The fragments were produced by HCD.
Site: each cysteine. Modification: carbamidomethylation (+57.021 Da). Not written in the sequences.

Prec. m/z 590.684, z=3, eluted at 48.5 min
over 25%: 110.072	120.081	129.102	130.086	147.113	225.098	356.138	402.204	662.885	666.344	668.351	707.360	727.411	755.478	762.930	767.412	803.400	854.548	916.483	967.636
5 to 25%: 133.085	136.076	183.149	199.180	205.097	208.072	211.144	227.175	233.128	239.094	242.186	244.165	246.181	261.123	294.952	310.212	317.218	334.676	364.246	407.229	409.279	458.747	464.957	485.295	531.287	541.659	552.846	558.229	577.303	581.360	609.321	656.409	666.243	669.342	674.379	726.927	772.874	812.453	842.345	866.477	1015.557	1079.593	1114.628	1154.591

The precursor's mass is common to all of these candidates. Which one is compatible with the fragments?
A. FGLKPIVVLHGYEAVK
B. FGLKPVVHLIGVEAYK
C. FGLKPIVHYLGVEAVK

A
Tally of matched b and y ions: 23 for A, 9 for B and 13 for C.

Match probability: 0.99
Labelled peaks:
129.10: y1-H2O
662.89: b12(2+)
803.40: y7
666.34: y6
120.08: imm. F
755.48: b7
762.93: b14(2+)
854.55: b8
147.11: y1
402.20: y7(2+)
110.07: imm. H
916.48: y8
130.09: y1-NH3
967.64: b9
727.41: b13(2+)
211.14: internal PI
205.10: b2
1015.56: y9
541.66: y15(3+)
310.21: internal PIV
656.41: b6
458.75: y8(2+)
409.28: internal PIVV
183.15: internal PI-CO
581.36: b11(2+)
317.22: y3
246.18: y2
242.19: internal LK
552.85: b10(2+)
726.93: y13(2+)
812.45: b15(2+)
609.32: y5
136.08: imm. Y
1114.63: y10